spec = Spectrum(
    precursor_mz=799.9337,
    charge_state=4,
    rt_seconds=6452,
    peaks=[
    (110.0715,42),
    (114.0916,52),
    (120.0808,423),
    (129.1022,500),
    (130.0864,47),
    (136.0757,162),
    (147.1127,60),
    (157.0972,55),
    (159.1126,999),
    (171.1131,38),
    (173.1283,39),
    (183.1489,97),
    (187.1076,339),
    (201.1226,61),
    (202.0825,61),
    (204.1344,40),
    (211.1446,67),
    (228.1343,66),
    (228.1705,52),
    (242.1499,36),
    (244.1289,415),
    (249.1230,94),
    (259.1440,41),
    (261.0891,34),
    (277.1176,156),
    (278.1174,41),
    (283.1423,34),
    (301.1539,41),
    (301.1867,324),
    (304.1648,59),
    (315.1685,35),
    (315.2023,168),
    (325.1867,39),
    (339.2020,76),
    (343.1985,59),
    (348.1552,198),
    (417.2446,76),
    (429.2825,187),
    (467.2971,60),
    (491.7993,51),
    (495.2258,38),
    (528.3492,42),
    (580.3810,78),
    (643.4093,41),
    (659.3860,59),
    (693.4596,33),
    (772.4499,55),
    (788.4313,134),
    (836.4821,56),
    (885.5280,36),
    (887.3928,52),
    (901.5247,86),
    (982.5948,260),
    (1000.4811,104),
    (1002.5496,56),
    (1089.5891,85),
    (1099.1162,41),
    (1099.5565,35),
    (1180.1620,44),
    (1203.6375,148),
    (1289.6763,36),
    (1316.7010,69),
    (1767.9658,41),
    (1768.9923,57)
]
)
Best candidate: SVGVFEAFYNSVKPIQ[Deamidated]IINSTIEMVKPGK
ID confidence: toss-up
Alternatives: SVGVFEAFYNSVKPIQIINSTIEMVKPGK via the M+1 peak (long shot); SVGVFEAFYN[Deamidated]SVKPIQIINSTIEMVKPGK (long shot)
Neutral mass: 3195.706 Da
What each peak is (first sequence): 147.1127: y1+; 204.1344: y2+; 301.1867: y3+; 429.2825: y4+; 528.3492: y5+; 659.3860: y6+; 788.4313: y7+; 901.5247: y8+; 1002.5496: y9+; 1089.5891: y10+; 1203.6375: y11+; 1316.7010: y12+; 836.4821: y15++; 1768.9923: y16+; 1099.1162: y20++; 187.1076: b2+; 244.1289: b3+; 343.1985: b4+; 1000.4811: b9+; 129.1022: y1-H2O+; 130.0864: y1-NH3+; 325.1867: b4-H2O+; 159.1126: a2+; 315.2023: a4+; 157.0972: VG internal; 183.1489: PI-CO internal; 202.0825: NS internal; 211.1446: PI internal; 228.1343: IN internal; 228.1705: VK internal; 249.1230: FE-CO internal; 261.0891: EM internal; 277.1176: FE internal; 304.1648: GVF internal; 315.1685: INS internal; 348.1552: FEA internal; 495.2258: FEAF internal; 120.0808: F immonium; 136.0757: Y immonium

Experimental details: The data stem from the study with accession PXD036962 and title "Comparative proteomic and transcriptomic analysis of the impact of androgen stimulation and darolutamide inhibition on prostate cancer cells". The biological source of the sample is Homo sapiens. Recorded for this sample: strain: VCaP; material: prostate cancer cell line. The protease here was trypsin. Mass spectrometer: Q Exactive Plus. Fragmentation method: HCD.